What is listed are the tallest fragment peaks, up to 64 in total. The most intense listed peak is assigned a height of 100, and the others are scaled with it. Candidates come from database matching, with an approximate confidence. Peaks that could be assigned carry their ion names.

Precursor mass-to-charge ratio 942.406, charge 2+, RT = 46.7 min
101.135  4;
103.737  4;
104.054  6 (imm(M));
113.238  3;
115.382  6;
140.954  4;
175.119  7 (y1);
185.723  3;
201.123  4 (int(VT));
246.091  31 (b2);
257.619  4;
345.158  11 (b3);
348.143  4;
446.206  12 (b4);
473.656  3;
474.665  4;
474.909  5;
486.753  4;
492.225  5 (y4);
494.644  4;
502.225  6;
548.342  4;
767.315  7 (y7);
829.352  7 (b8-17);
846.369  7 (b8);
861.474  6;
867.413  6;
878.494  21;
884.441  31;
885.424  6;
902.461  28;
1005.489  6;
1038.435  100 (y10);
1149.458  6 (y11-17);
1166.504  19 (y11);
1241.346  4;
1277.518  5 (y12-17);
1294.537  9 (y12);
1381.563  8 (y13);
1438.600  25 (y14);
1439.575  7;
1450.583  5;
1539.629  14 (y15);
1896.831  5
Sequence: MNVTGSQQPSSGSMGMER (confidence 99%)
Chemical formula: C72H122N24O29S3 | Explained intensity: 60% | Backbone bonds with an ion: 10 of 17 | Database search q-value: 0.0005

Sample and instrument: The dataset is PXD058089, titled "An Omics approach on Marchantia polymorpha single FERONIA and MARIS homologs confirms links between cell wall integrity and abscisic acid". In terms of species, the sample is from Marchantia polymorpha. Experimental condition: run type: fraction series; material: thallus with rhizoids; pooled conditions: Tak-1, Tak-2, Mpfer-1, Mpmri-1; extract: strong cation exchange fractionation; fraction: SCX fraction 5. Cleavage enzyme: trypsin. Instrument = Q Exactive Plus; fragmentation = HCD.